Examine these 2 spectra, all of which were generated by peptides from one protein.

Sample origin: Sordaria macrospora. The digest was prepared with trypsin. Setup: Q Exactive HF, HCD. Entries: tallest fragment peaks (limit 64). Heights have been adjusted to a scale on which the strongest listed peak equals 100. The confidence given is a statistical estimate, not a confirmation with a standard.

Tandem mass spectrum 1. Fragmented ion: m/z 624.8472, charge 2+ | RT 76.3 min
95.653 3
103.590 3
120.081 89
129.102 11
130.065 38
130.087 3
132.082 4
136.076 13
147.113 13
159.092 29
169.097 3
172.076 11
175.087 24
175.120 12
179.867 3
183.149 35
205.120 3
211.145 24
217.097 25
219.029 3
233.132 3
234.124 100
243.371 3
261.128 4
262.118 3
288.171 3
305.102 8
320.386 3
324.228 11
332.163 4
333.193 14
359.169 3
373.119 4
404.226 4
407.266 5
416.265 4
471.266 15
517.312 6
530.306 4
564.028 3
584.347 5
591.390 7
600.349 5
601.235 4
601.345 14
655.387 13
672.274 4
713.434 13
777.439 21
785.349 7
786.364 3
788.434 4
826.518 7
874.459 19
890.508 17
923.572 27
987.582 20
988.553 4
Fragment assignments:
* 120.081 = immonium F
* 129.102 = y1-H2O
* 130.087 = y1-NH3
* 147.113 = y1
* 159.092 = immonium W
* 183.149 = internal PL-CO
* 211.145 = internal PL
* 233.132 = internal LM(ox)-CO
* 234.124 = a2
* 261.128 = internal LM(ox)
* 262.118 = b2
* 324.228 = internal PLL
* 332.163 = internal M(ox)LA
* 333.193 = y2
* 359.169 = b3
* 404.226 = y3
* 517.312 = y4
* 584.347 = internal PLLM(ox)L
* 600.349 = y5-CH4SO
* 655.387 = internal PLLM(ox)LA
* 713.434 = y6-CH4SO
* 777.439 = y6
* 826.518 = y7-CH4SO
* 890.508 = y7
* 923.572 = y8-CH4SO
* 987.582 = y8
First choice: NFPLLM(ox)LAWK
Reliability: near certain

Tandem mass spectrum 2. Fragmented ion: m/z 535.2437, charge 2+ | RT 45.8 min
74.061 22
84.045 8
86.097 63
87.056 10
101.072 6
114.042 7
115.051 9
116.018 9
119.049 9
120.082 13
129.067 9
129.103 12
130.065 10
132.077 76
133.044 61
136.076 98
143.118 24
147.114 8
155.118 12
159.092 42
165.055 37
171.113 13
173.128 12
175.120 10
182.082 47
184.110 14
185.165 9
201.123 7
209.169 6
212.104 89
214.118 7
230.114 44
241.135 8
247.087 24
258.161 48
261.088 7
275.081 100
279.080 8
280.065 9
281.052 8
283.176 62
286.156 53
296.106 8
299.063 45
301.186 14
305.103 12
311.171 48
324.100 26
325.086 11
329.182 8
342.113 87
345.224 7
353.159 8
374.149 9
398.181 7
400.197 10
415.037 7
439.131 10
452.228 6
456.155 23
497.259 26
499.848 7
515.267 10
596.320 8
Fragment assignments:
* 74.061 = immonium T
* 87.056 = immonium N
* 101.072 = a2
* 129.067 = b2
* 133.044 = immonium C(cam)
* 136.076 = immonium Y
* 159.092 = immonium W
* 182.082 = y1
* 212.104 = b3-H2O
* 230.114 = b3
* 301.186 = a4
* 311.171 = b4-H2O
* 324.100 = y2-H2O
* 329.182 = b4
* 342.113 = y2
* 374.149 = internal VNC(cam)
* 400.197 = internal WVN
* 439.131 = y3-NH3
* 456.155 = y3
* 515.267 = b5
* 596.320 = b6-H2O
First choice: AGTVWVNC(cam)Y
Reliability: near certain

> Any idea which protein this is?
Aldehyde dehydrogenase (SMACR_08869, A0A8S8ZEQ2).

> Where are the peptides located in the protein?
NFPLLMLAWK (167-176), AGTVWVNCY (446-454).

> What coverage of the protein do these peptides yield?
19 of 494 residues covered (4%).